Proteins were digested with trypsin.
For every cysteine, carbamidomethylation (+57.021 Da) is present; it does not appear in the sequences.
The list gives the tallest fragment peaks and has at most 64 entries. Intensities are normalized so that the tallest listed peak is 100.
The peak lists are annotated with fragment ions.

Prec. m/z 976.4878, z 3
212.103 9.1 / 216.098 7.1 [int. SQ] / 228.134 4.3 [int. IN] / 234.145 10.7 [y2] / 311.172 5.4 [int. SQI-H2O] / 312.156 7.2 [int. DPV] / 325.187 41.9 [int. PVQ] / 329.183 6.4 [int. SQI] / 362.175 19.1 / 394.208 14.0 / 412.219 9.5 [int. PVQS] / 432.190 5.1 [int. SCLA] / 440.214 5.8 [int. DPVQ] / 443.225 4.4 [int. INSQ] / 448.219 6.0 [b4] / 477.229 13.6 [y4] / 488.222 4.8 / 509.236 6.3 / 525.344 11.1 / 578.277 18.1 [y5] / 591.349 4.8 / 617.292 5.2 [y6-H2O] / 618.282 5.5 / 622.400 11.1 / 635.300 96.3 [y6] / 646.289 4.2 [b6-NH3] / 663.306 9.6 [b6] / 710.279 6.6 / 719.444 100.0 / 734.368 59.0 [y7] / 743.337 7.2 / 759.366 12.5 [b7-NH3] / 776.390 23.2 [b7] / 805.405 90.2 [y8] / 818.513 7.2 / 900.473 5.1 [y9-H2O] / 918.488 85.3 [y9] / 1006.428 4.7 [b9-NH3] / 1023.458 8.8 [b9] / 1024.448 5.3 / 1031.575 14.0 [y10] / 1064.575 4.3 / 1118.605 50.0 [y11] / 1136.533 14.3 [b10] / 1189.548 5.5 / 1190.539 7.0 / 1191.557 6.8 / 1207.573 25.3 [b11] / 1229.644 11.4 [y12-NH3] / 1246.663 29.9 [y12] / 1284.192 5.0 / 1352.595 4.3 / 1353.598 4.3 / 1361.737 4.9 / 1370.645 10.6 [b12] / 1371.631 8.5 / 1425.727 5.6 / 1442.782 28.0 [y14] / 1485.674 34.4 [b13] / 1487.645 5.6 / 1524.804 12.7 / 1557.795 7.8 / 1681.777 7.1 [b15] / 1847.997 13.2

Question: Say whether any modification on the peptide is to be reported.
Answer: No modification to report.

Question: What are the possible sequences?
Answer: YGINSQISCLAYDPVQSLLAVGTNESK
Conf.: secure, 99%